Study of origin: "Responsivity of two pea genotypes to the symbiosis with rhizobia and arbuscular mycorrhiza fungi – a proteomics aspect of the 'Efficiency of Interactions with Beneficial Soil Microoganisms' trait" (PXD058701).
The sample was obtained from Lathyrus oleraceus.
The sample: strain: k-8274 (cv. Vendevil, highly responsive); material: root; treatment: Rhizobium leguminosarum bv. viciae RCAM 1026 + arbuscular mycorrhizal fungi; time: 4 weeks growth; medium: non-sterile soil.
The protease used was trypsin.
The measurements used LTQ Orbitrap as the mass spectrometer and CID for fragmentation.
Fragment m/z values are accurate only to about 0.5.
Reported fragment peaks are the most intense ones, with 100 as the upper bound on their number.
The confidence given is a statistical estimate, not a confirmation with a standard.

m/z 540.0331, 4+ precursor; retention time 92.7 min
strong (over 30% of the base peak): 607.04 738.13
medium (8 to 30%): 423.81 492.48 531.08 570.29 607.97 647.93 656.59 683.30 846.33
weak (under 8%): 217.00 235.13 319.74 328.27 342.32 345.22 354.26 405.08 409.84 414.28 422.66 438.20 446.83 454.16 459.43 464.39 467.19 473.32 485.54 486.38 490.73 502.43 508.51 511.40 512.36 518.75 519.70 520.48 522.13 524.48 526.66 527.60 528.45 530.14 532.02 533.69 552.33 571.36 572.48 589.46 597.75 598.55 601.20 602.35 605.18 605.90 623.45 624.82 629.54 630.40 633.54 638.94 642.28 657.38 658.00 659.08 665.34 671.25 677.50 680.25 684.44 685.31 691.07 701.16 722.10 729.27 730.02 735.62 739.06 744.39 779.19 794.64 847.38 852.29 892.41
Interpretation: SEKPGAIYVPRDENFGHLK
Confidence in the match: tentative
Could also be: SEKPGALYVPRDENFGHLK (tentative)
The I/L forms fit the peaks equally well.
Observed mass: 2156.103 Da
Matched peaks (best match): 607.04 -> y10++, 738.13 -> y12++, 656.59 -> y11++, 683.30 -> b7+, 570.29 -> b6+, 846.33 -> b8+, 492.48 -> y12+++, 423.81 -> b8++, 473.32 -> b9++, 601.20 -> y5+, 571.36 -> b6+ M+1, 684.44 -> b7+ M+1, 847.38 -> b8+ M+1, 345.22 -> b3+, 454.16 -> y4+, 602.35 -> y5+ M+1